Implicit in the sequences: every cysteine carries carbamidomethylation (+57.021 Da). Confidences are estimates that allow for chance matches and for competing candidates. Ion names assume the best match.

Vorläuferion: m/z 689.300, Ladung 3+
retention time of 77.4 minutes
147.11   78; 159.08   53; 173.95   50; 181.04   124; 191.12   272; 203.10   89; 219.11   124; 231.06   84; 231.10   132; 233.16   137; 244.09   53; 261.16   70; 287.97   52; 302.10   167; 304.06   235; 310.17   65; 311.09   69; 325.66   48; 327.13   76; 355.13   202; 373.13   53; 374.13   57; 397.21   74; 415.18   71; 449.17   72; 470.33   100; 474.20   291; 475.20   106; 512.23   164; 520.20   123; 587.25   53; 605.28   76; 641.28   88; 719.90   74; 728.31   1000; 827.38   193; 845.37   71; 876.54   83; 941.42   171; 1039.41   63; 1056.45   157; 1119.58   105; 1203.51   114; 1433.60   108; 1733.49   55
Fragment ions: 147.11 -> y1 +K, 310.17 -> y2 +Y, 397.21 -> y3 +S, 512.23 -> y4 +D, 641.28 -> y5 +E, 728.31 -> y6 +S, 827.38 -> y7 +V, 941.42 -> y8 +N, 1056.45 -> y9 +D, 1203.51 -> y10 +F, 1433.60 -> y12 +TE, 219.11 -> b2 +AF, 449.17 -> b4 +DD, 520.20 -> b5 +A, 1039.41 -> y9-NH3, 845.37 -> b8-H2O, 191.12 -> a2, 203.10 -> internal TE-CO, 231.06 -> internal DD, 231.10 -> internal TE, 302.10 -> internal DDA, 415.18 -> internal DDAI
Proposed sequence: AFDDAITEFDNVSEDSYK
Confidence: 99%
Molecular formula: C90H128N20O36
Calculated mass: 2064.8800 Da
Matched intensity: 61%
Protein: 14-3-3 protein (TGME49_263090, A0A125YLJ4)
Organism: Toxoplasma gondii
Precursor neutral mass: 2064.878 Da
Order taken from the database: A1-F2, T7-E8

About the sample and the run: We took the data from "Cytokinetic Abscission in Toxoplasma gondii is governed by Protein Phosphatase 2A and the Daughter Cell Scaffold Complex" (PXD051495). Sample organism: Toxoplasma gondii. Proteins were cut into peptides with trypsin. Acquisition instrument: Q Exactive HF.